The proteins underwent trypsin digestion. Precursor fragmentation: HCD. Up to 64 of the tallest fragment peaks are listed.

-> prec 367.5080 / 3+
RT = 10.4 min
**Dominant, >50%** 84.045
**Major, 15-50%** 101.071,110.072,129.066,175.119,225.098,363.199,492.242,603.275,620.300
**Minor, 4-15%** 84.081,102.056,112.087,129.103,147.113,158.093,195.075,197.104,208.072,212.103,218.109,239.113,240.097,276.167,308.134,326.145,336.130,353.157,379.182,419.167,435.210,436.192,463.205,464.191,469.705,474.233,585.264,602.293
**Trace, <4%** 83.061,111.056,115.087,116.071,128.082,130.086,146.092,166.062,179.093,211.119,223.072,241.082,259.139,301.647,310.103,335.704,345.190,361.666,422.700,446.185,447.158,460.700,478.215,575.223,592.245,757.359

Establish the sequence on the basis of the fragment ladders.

Precursor (3+) at m/z 367.5080: neutral mass 1099.502 Da.

y ladder as read from the C-terminus, with water plus a proton (19.018) as the base:
y1 175.119: +156.101 = R
y2 276.167: +101.048 = T
y3 363.199: +87.032 = S
y4 492.242: +129.043 = E
y5 620.300: +128.058 = Q
y6 757.359: +137.059 = H
The gap from the last y ion to the whole peptide (MH+) is 343.15, which corresponds to a gap, left open

That gives <343.15>HQESTR; these steps do not settle the rest.

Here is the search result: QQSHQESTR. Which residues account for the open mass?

343.15 = QQS (calculated 343.149)
The whole peptide comes to 1099.501 Da, against 1099.502 measured.

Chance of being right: 99%
Fragment matches: 84.045: immonium E-H2O, 101.071: a1, 102.056: immonium E, 110.072: immonium H, 112.087: immonium R-NH3, 158.093: y1-NH3, 175.119: y1, 197.104: int(SH-CO), 225.098: int(SH), 239.113: b2-H2O, 240.097: b2-NH3, 259.139: y2-NH3, 276.167: y2, 301.647: y5-H2O^2+, 326.145: b3-H2O, 345.190: y3-H2O, 353.157: int(QSH), 363.199: y3, 379.182: y6^2+, 422.700: y7^2+, 446.185: int(QEST), 463.205: b4-H2O, 464.191: b4-NH3, 474.233: y4-H2O, 478.215: y8-NH3^2+, 492.242: y4, 592.245: b5-NH3, 602.293: y5-H2O, 603.275: y5-NH3, 620.300: y5, 757.359: y6